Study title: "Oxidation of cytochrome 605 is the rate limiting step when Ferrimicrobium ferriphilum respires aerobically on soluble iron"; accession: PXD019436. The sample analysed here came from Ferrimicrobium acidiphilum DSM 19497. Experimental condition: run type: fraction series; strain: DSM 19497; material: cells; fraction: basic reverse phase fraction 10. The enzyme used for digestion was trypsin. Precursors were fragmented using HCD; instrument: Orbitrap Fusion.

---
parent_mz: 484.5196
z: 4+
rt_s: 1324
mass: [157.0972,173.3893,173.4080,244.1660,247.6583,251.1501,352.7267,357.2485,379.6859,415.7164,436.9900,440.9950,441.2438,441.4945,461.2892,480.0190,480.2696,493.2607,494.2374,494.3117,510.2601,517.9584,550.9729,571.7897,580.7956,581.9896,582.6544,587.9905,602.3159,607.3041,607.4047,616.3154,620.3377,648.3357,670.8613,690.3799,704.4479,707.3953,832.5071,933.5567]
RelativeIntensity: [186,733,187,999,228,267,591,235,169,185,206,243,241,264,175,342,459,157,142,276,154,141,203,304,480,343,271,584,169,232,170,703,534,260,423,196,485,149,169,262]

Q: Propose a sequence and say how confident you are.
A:
* GVQTHGIHTATGAPIHIPK | 99%

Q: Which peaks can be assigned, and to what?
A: 157.0972 -> b2+ | 244.1660 -> y2+ | 247.6583 -> y4++ | 251.1501 -> int IH | 352.7267 -> y6++ | 357.2485 -> y3+ | 415.7164 -> b8++ | 461.2892 -> int PIHI | 480.0190 -> precursor-H2O++++ | 480.2696 -> precursor-NH3++++ | 494.3117 -> y4+ | 550.9729 -> y16+++ | 571.7897 -> b12-H2O++ | 580.7956 -> b12++ | 607.3041 -> b13-H2O++ | 616.3154 -> b13++ | 704.4479 -> y6+ | 832.5071 -> y8+ | 933.5567 -> y9+

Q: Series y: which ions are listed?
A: y2, y3, y4, y6, y8, y9 and y16.

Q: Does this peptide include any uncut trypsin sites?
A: No missed sites.

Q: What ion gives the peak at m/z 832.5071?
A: The m/z 832.5071 peak is y8+, meaning the last 8 residues (GAPIHIPK), charge 1+.

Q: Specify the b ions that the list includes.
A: b2, b8, b12 and b13.